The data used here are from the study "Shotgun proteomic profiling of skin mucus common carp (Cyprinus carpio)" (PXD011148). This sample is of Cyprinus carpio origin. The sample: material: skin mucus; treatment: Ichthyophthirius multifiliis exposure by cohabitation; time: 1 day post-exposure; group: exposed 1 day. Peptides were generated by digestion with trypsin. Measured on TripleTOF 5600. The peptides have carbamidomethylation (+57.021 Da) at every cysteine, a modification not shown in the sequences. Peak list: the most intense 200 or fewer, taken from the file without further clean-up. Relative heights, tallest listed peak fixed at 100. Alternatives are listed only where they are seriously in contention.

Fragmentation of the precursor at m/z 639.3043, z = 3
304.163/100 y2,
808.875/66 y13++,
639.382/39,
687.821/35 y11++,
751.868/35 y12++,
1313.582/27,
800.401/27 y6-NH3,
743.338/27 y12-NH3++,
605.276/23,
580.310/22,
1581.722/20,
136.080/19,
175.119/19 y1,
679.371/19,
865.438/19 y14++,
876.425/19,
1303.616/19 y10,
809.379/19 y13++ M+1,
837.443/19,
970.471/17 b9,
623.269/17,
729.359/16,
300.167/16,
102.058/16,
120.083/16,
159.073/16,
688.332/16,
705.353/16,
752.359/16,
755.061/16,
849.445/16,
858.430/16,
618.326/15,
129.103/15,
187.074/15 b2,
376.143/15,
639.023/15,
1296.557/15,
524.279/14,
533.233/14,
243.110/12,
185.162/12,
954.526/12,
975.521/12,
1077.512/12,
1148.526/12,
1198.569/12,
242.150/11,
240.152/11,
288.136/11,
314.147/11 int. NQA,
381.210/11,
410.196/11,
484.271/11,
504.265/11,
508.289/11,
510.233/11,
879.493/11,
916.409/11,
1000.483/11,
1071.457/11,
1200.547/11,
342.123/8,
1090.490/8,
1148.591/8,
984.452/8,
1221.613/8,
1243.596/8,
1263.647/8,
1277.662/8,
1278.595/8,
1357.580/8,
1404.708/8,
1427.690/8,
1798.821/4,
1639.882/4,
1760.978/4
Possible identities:
* DALNQALDEELERDER (confidence 0.90)
PTMs: none
Elemental formula: C77H126N24O33
Error: -0.4 ppm
Bonds covered: 8 of 15
Neutral mass: 1914.891 Da
Order not shown by the fragments: D1-A2, L7-E9, E10-D14